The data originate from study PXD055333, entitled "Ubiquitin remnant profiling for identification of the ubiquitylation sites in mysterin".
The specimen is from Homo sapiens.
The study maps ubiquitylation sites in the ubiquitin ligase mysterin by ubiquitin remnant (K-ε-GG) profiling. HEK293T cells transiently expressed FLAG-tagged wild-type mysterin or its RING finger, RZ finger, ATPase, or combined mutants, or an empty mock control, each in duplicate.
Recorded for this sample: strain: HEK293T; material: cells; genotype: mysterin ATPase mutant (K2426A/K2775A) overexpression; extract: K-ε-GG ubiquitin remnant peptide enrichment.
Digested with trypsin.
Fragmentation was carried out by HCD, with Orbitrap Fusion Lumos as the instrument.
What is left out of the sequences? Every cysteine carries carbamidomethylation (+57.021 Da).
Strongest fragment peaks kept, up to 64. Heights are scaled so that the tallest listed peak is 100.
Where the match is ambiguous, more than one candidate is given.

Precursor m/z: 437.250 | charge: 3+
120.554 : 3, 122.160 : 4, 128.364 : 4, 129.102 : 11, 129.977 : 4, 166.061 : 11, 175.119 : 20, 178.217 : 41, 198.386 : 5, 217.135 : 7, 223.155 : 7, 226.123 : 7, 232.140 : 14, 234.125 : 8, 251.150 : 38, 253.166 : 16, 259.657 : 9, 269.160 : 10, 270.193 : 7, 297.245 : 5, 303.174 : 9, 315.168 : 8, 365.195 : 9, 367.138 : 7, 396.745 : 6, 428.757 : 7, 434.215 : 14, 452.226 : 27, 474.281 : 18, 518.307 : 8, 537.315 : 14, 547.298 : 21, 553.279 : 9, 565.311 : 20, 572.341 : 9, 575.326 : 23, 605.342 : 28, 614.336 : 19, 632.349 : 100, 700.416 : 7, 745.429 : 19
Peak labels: 175.119 [y1], 223.155 [a2], 232.140 [y2], 251.150 [b2], 315.168 [internal NSL], 365.195 [b3], 434.215 [b4-H2O], 452.226 [b4], 474.281 [y3], 537.315 [a5], 547.298 [b5-H2O], 565.311 [b5], 575.326 [y4], 614.336 [y5-H2O], 632.349 [y5], 745.429 [y6]
Shortlist:
#1 LHNSLIGTK[+114.0429]GR - very strong, 99%
Backbone bonds with an ion: 9 of 10
Protein: Vigilin (HDLBP, Q00341)
Protein positions: 664-674
Residues whose order the peaks leave open: L1-H2